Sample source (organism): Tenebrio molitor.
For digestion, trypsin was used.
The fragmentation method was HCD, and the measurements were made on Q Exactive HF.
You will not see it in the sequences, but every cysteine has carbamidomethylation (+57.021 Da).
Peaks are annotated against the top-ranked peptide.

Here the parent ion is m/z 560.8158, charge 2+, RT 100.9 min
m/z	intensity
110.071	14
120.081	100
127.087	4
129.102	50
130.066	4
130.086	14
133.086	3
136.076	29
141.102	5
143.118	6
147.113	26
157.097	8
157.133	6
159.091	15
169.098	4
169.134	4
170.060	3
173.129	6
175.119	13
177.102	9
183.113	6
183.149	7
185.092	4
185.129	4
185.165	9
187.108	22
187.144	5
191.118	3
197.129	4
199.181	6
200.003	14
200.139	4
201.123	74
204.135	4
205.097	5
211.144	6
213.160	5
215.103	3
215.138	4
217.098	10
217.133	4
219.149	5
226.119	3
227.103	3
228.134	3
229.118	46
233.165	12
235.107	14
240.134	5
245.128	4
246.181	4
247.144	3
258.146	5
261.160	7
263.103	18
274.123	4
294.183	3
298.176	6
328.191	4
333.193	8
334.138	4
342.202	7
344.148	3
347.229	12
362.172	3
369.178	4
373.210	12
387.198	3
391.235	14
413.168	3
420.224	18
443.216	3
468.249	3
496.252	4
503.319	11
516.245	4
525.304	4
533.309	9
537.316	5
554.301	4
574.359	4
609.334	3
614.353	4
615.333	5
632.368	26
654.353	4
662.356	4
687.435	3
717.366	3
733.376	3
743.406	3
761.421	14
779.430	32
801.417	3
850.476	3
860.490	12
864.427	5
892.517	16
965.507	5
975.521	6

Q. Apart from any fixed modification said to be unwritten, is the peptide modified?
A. Nope.

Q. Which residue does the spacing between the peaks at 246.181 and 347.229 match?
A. The spacing of 101.048 matches threonine (T), whose residue mass is 101.048.

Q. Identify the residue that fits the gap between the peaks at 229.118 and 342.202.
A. They sit 113.084 apart, and that matches leucine or isoleucine (L/I) (residue mass 113.084).

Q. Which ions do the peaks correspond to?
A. F immonium at 120.081, y1-H2O at 129.102, y1-NH3 at 130.086, y1 at 147.113, internal GV at 157.097, a2 at 201.123, b2 at 229.118, internal LF-CO at 233.165, internal GVT-H2O at 240.134, y2 at 246.181, internal GVT at 258.146, internal LF at 261.160, internal FEG at 334.138, b3 at 342.202, y3 at 347.229, y5 at 503.319, y6-H2O at 614.353, y6-NH3 at 615.333, y6 at 632.368, y7-H2O at 761.421, y7 at 779.430, y8 at 892.517

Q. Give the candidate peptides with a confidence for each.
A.
* DLLFEGVTVK (prob. 99%)

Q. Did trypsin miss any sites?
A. There are none.

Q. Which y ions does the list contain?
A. y1, y2, y3, y5, y6, y7 and y8.

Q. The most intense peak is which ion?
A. The peak at m/z 120.081 comes from F immonium, that is, the immonium ion of phenylalanine.